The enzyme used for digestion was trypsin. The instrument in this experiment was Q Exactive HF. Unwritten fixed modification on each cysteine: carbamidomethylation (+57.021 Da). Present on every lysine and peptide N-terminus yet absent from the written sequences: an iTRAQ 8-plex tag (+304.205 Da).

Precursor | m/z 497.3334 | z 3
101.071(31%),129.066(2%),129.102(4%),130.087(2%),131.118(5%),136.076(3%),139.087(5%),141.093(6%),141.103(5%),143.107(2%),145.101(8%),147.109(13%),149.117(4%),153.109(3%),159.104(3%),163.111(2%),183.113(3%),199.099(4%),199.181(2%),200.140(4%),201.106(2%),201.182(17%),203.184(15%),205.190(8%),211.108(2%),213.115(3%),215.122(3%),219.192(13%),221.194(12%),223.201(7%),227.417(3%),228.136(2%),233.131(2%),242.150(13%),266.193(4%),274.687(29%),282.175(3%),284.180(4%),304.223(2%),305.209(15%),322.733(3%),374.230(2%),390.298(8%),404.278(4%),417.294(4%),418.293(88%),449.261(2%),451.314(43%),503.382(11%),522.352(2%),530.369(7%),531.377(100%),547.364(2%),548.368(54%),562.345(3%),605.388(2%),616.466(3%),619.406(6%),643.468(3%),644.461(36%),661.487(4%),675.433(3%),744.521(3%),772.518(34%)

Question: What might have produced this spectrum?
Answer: LIIQVAPK
Conf.: 99%

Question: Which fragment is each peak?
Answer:
- Q immonium, 101.071
- internal IQ, 242.150
- y2^2, 274.687
- cleaved tag, 305.209
- a1, 390.298
- b1, 418.293
- y1, 451.314
- a2, 503.382
- b2, 531.377
- y2, 548.368
- a3, 616.466
- y3, 619.406
- b3, 644.461
- a4, 744.521
- b4, 772.518

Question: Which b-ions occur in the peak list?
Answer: b1, b2, b3 and b4.